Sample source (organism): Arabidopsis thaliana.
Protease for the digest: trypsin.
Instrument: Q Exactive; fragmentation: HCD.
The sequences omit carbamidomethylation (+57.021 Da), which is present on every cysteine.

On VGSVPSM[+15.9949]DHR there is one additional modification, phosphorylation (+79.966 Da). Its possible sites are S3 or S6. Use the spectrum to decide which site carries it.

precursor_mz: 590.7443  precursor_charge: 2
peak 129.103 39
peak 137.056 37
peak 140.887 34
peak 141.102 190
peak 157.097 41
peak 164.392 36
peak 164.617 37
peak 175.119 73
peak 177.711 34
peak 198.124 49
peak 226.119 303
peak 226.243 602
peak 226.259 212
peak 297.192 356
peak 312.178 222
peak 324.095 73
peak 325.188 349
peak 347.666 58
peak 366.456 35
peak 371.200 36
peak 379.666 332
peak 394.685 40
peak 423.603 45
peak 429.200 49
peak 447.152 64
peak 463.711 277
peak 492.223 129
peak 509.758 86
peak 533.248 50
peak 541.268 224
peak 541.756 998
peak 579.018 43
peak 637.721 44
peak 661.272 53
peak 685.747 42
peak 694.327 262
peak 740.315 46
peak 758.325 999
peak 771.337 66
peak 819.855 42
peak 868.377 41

Assigned site S3: VGS[+79.9663]VPSM[+15.9949]DHR. b3 at 324.095, y6 2+ at 379.666 and y6 at 758.325 will fit S3 but will not fit S6.

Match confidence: 99%
Peaks accounted for: 758.325 y6 | 541.756 parent-H3PO4 2+ | 325.188 b4-H3PO4 | 379.666 y6 2+ | 226.119 b3-H3PO4 | 463.711 y8-H3PO4 2+ | 694.327 y6-CH4SO | 312.178 y2 | 492.223 y9-H3PO4 2+ | 324.095 b3 | 175.119 y1 | 771.337 b8-H3PO4 | 447.152 PSM[+15.9949]D internal | 347.666 y6-CH4SO 2+ | 661.272 y5 | 429.200 y7 2+ | 740.315 y6-H2O | 157.097 b2 | 129.103 a2